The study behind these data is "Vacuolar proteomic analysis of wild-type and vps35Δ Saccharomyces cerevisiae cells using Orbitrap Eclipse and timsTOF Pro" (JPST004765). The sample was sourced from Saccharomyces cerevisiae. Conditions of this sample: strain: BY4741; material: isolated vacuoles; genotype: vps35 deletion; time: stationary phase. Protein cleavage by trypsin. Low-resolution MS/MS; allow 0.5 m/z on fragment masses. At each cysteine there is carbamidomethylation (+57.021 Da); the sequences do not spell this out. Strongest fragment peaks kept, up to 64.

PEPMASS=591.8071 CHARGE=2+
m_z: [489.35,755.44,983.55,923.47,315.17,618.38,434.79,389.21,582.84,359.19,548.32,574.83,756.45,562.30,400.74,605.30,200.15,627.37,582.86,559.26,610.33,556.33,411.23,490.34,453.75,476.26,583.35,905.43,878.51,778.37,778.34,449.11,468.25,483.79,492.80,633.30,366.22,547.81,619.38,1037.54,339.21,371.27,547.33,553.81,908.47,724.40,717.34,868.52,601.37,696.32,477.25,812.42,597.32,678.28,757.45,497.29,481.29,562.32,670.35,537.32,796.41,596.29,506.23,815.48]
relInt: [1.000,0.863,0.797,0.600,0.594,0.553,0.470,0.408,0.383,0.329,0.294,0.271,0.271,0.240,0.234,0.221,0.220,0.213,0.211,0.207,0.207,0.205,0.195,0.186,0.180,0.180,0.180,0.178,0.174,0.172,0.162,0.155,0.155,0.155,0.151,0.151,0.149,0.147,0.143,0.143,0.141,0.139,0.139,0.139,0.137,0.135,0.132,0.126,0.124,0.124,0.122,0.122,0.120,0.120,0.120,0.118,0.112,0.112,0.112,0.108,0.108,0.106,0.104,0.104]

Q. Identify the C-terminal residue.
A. Lysine (K)

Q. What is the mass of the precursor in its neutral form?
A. 1181.600 Da, found by subtracting 1.00728 from the m/z and multiplying the difference by 2.

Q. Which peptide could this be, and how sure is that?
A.
1. AQDIHETQLK | 99%

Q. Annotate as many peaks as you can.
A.
489.35	y4
755.44	y6
983.55	y8
923.47	b8
315.17	b3
618.38	y5
434.79	y7++
582.84	p-H2O++
548.32	b5-NH3
756.45	y6 isotope
200.15	b2
556.33	y9++
411.23	b4-NH3
490.34	y4 isotope
905.43	b8-H2O
778.37	b7-NH3
619.38	y5 isotope
371.27	y3-NH3
547.33	b5-H2O
868.52	y7
601.37	y5-NH3
537.32	a5